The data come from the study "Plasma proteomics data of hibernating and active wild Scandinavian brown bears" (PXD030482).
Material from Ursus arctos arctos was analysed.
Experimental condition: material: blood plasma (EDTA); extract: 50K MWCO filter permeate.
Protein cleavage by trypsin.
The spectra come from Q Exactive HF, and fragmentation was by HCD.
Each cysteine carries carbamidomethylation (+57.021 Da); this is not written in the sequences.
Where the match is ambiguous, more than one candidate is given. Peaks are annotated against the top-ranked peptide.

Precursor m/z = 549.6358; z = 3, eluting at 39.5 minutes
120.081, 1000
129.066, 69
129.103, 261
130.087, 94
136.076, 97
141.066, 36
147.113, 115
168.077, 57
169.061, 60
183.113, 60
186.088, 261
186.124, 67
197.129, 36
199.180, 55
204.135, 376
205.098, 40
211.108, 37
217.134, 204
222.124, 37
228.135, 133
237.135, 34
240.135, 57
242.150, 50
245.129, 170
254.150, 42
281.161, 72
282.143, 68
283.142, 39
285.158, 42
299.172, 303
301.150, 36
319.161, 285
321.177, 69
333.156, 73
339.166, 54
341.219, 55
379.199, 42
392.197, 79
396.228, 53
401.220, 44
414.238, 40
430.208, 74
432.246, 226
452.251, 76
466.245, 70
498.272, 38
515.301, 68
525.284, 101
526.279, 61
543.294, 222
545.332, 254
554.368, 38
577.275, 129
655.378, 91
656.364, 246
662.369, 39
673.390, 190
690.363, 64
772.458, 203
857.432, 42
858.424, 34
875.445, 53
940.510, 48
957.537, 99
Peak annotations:
y1 +K 147.113
y2 +G 204.135
y3 +D 319.161
y4 +L 432.246
y5 +L 545.332
y6 +Q 673.390
y7 +V 772.458
y9 +GQ 957.537
b2 +QG 186.088
b3 +I 299.172
b4 +P 396.228
b5 +F 543.294
b6 +F 690.363
b8 +GQ 875.445
y1-H2O 129.103
y1-NH3 130.087
y2-H2O 186.124
y3-H2O 301.150
y4-H2O 414.238
y6-H2O 655.378
y6-NH3 656.364
y9-NH3 940.510
b2-H2O 168.077
b2-NH3 169.061
b3-H2O 281.161
b3-NH3 282.143
b4-NH3 379.199
b5-H2O 525.284
b8-H2O 857.432
b8-NH3 858.424
a5 515.301
a6 662.369
int. FG 205.098
int. PF-CO 217.134
int. QV 228.135
int. QL 242.150
int. PF 245.129
int. GQV 285.158
int. FGQ 333.156
int. VQL 341.219
int. PFF 392.197
int. PFFGQ 577.275
imm. F 120.081
Leading candidate: QGIPFFGQVQLLDGK, 99%
PTMs: none | Error: +1.7 ppm | Intensity explained: 85% | Bonds covered: 12 of 14 | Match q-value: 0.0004 | Residues the ladder does not order: Q1-G2, G7-Q8